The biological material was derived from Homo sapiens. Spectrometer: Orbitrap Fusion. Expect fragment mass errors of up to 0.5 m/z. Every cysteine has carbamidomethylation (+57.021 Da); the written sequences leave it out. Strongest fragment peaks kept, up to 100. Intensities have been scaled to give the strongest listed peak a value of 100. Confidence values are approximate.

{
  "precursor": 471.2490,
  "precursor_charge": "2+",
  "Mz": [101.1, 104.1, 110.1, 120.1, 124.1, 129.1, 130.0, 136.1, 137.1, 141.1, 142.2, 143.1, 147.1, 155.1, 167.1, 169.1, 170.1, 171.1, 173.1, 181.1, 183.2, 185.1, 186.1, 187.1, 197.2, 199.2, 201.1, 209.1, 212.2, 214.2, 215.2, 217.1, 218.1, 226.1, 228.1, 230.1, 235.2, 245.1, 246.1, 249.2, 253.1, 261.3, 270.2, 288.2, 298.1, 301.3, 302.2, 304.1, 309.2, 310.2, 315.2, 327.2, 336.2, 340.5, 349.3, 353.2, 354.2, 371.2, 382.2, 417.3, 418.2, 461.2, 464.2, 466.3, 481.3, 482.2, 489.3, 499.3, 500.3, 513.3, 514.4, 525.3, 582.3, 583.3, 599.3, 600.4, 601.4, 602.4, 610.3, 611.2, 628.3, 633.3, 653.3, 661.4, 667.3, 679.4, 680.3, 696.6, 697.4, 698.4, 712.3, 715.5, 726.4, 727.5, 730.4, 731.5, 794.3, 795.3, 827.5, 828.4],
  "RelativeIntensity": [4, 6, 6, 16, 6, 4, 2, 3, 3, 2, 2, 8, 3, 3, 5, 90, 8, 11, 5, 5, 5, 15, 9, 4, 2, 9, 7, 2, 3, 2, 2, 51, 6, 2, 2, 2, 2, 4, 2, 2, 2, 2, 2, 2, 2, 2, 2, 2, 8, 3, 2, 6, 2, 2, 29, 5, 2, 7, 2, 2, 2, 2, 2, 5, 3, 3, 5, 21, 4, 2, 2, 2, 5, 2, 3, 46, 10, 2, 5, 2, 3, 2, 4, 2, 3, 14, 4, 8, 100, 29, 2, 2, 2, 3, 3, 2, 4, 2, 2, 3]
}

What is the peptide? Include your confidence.
LMPTQWR(+10.01)
Match probability: 0.99

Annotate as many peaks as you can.
- y1, 185.1
- y2, 371.2
- y3, 499.3
- y4, 600.4
- y5, 697.4
- y5^2, 349.3
- y6, 828.4
- b2, 245.1
- y1-18, 167.1
- y2-18, 353.2
- y3-18, 481.3
- y3-17, 482.2
- y4-18, 582.3
- y5-18, 679.4
- a2, 217.1
- M immonium, 104.1
- y3 iso1, 500.3
- y4 iso1, 601.4
- y5 iso1, 698.4

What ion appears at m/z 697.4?
The m/z 697.4 peak is y5, meaning the last 5 residues (PTQWR), charge 1+.

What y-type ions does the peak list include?
y1, y2, y3, y4, y5 and y6.

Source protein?
Cell division cycle 5-like protein (CDC5L, Q99459), residues 77 to 83.